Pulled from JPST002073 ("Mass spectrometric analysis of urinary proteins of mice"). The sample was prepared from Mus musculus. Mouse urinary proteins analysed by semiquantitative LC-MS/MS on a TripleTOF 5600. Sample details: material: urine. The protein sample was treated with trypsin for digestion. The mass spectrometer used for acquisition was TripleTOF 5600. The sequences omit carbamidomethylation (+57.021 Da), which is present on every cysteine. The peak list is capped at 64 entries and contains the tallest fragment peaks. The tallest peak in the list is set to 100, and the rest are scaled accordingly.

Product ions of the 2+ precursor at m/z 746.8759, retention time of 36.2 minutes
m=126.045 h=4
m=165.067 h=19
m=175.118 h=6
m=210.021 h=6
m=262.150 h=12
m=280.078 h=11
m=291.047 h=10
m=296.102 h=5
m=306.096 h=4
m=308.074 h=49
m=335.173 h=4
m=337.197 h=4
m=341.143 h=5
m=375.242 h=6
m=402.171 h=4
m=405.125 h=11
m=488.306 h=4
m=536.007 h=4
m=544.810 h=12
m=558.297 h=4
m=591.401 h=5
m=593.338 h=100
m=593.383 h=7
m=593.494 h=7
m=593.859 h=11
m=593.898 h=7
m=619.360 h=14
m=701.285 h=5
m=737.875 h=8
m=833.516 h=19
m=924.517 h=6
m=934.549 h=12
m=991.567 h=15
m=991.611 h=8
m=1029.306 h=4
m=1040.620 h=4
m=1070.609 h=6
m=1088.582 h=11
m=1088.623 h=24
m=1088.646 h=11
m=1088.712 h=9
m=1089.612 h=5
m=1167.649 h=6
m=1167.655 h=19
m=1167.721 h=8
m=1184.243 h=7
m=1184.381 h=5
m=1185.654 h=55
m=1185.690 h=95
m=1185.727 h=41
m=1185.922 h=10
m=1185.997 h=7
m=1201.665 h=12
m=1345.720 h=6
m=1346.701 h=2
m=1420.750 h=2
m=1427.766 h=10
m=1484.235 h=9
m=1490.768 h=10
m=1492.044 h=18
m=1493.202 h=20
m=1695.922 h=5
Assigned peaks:
175.118 → y1
262.150 → y2
280.078 → a2
308.074 → b2
375.242 → y3
405.125 → b3
544.810 → y10++
593.338 → y11++
619.360 → y5
737.875 → precursor-H2O++
934.549 → y8
991.567 → y9
1070.609 → y10-H2O
1088.623 → y10
1167.655 → y11-H2O
1185.654 → y11
1345.720 → y12
First choice: M[Oxidation]CPPGTTLMLISR, probability 0.99
Mods: oxidation on M1
Precursor mass error: +8.3 ppm
Cleavages seen: 9 of 12
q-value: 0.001
Species: Mus musculus
Observed mass: 1491.737 Da
Residues the ladder does not order: T6-L8, M9-L10